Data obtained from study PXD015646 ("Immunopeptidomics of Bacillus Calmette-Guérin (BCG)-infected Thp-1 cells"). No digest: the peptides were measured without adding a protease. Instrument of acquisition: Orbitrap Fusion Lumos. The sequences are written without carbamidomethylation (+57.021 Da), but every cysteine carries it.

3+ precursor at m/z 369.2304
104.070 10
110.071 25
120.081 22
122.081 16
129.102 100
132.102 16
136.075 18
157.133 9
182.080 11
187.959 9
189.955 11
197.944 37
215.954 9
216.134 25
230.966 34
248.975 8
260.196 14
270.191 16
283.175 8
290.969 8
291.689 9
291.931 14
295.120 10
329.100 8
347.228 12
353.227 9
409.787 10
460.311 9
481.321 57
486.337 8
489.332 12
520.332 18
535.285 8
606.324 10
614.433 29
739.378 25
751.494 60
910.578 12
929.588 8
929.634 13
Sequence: RLM(ox)KTLSKL, probability 0.90
Mods: oxidation on M3
Precursor error: +0.4 ppm
Intensity explained: 19%
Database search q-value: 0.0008
From protein: Protein ITPRID2 (ITPRID2, P28290)
Observed mass: 1104.669 Da
Stretches of unproven order: R1-L2, M3-T5
Peak annotations: 132.10: y1, 260.20: y2, 270.19: b2, 347.23: y3, 353.23: b3-CH4SO, 460.31: y4, 481.32: b4-CH4SO, 910.58: b8-CH4SO